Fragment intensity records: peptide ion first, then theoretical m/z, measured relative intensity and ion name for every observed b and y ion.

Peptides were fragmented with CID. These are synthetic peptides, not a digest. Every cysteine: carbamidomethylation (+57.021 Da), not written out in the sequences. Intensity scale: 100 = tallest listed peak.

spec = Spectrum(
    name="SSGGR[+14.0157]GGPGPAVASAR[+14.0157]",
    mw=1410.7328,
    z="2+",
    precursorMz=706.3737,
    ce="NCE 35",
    x=[260.172, 289.114, 347.204, 412.704, 418.241, 420.240, 448.223, 459.231, 497.757, 516.253, 517.309, 533.275, 562.320, 573.274, 576.791, 588.346, 590.831, 612.310, 619.342, 662.858, 670.327, 685.399, 727.348, 742.421, 824.401, 839.473, 895.438, 896.495, 953.516, 994.506, 1065.544, 1152.576, 1223.613],
    rel_int=[2, 3, 5, 3, 15, 4, 9, 14, 8, 8, 9, 8, 3, 12, 6, 5, 5, 6, 8, 7, 16, 24, 8, 6, 4, 46, 15, 38, 100, 28, 22, 8, 41],
    label=["y2+", "b4+", "y3+", "b10++", "y4+", "y9++", "b11++", "b5+", "b12++", "b6+", "y5+", "b13++", "y12++", "b7+", "b14++", "y6+", "y13++", "b15++", "y14++", "y15++", "b8+", "y7+", "b9+", "y8+", "b10+", "y9+", "b11+", "y10+", "y11+", "b12+", "b13+", "b14+", "b15+"]
)

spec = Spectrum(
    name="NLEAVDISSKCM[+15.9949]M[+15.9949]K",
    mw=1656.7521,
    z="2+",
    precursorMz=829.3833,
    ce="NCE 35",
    x=[357.177, 428.214, 508.732, 527.282, 601.214, 615.780, 642.309, 651.299, 715.820, 729.309, 755.393, 756.331, 772.362, 816.341, 903.373, 1016.457, 1131.484, 1230.553, 1301.590],
    rel_int=[33, 33, 11, 22, 33, 11, 56, 44, 44, 22, 33, 22, 22, 33, 100, 67, 100, 33, 22],
    label=["b3+", "b4+", "y8++", "b5+", "y4+", "y10++", "b6+", "y11++", "y12++", "y5+", "b7+", "b13++", "y13++", "y6+", "y7+", "y8+", "y9+", "y10+", "y11+"]
)

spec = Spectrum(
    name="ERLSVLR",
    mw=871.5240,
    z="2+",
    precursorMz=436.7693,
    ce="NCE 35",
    x=[175.119, 243.637, 286.151, 288.203, 372.248, 387.271, 399.235, 474.303, 486.267, 585.336, 587.388, 698.420],
    rel_int=[22, 2, 5, 7, 100, 9, 2, 12, 1, 8, 20, 20],
    label=["y1+", "b4++", "b2+", "y2+", "y6++", "y3+", "b3+", "y4+", "b4+", "b5+", "y5+", "b6+"]
)

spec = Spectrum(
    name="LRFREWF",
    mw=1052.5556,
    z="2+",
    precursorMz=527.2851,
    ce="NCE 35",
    x=[166.086, 270.192, 287.185, 352.166, 417.261, 444.746, 470.743, 573.362, 637.309, 784.378],
    rel_int=[8, 12, 25, 100, 8, 42, 12, 8, 12, 62],
    label=["y1+", "b2+", "b4++", "y2+", "b3+", "b6++", "y6++", "b4+", "y4+", "y5+"]
)

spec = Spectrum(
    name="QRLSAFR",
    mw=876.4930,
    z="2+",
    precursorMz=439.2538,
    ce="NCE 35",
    x=[175.119, 240.632, 243.145, 278.664, 285.167, 297.174, 322.187, 352.198, 375.224, 393.224, 398.251, 480.257, 485.283, 556.320, 593.341, 703.389, 749.442],
    rel_int=[57, 1, 3, 3, 22, 3, 27, 7, 23, 67, 14, 57, 13, 40, 100, 89, 4],
    label=["y1+", "y4++", "b4++", "b5++", "b2+", "y5++", "y2+", "b6++", "y6++", "y3+", "b3+", "y4+", "b4+", "b5+", "y5+", "b6+", "y6+"]
)

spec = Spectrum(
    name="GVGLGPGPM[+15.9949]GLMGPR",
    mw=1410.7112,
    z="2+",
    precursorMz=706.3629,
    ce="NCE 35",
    x=[214.119, 272.172, 327.203, 329.193, 384.224, 437.717, 460.234, 466.228, 514.754, 538.298, 543.265, 573.318, 599.807, 628.318, 630.339, 677.852, 777.375, 782.387, 839.408, 874.427, 931.449, 952.492, 1028.502, 1083.533, 1085.523, 1140.554, 1255.629],
    rel_int=[2, 2, 4, 11, 7, 5, 11, 4, 100, 2, 93, 2, 20, 50, 11, 1, 2, 3, 1, 16, 6, 5, 54, 8, 44, 2, 1],
    label=["b3+", "y2+", "b4+", "y3+", "b5+", "y8++", "y4+", "y9++", "y10++", "b7+", "y11++", "y5+", "y12++", "y13++", "y6+", "y14++", "y7+", "b9+", "b10+", "y8+", "y9+", "b11+", "y10+", "b12+", "y11+", "b13+", "y13+"]
)

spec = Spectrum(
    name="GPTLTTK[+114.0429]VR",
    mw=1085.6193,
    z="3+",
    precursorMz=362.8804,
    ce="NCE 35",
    x=[155.081, 175.119, 256.129, 258.666, 274.187, 309.190, 369.213, 407.227, 416.256, 456.761, 466.780, 470.261, 515.306, 516.325, 571.309, 617.373, 718.421, 831.505],
    rel_int=[83, 33, 17, 35, 100, 81, 11, 21, 34, 4, 90, 10, 5, 53, 4, 15, 18, 1],
    label=["b2+", "y1+", "b3+", "y3++", "y2+", "y4++", "b4+", "b7++", "y6++", "b8++", "y7++", "b5+", "y8++", "y3+", "b6+", "y4+", "y5+", "y6+"]
)